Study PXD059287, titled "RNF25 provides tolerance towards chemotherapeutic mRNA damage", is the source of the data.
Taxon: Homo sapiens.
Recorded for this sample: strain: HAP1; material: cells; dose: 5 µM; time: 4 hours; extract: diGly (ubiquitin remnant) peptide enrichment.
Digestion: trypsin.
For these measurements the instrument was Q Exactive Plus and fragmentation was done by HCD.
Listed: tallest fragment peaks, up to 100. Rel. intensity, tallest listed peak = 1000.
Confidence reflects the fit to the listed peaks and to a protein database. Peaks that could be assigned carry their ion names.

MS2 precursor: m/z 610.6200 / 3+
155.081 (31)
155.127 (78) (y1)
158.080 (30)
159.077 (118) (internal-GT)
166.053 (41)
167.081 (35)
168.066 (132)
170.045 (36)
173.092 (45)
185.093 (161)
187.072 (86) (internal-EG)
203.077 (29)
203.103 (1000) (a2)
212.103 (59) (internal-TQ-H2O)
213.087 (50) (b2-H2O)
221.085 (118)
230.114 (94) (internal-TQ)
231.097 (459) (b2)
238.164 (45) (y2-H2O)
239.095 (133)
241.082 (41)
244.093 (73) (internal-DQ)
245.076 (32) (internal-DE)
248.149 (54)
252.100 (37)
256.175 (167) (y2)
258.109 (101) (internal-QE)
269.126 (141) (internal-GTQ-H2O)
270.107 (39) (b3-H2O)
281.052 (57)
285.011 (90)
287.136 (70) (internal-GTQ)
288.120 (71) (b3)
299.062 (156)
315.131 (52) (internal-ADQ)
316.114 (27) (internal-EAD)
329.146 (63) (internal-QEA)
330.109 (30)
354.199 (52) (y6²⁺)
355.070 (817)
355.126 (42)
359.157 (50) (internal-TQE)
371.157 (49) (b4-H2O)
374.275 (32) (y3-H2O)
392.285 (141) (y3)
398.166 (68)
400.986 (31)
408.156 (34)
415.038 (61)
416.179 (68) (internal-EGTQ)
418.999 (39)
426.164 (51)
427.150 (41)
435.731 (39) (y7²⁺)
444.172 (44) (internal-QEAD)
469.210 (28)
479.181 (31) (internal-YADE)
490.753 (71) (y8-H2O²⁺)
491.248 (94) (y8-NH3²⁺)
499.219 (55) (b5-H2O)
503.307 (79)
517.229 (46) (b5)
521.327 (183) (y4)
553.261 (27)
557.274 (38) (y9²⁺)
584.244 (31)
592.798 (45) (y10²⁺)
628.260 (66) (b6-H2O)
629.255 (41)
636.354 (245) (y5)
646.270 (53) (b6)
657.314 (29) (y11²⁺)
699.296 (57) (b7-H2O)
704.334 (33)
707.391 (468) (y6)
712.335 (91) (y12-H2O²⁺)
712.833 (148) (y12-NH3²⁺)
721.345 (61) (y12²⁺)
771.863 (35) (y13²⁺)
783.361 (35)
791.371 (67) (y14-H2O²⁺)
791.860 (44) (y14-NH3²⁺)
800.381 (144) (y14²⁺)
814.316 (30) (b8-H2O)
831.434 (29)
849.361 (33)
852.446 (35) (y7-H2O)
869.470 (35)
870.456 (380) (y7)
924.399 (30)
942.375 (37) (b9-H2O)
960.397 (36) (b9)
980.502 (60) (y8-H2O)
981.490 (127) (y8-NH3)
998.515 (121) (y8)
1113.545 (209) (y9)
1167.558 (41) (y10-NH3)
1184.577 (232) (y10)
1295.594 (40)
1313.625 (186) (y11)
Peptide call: TEGTQEADQYADEK[+8.0142]TK[+8.0142]
Confidence: 99%
Next best: none found
Precursor error: +4.6 ppm
Matched intensity: 70%
Backbone bonds with an ion: 14 of 15
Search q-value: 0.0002
From protein: A-kinase anchor protein 12 (AKAP12, Q02952)
Species: Homo sapiens
Residues the ladder does not order: T1-E2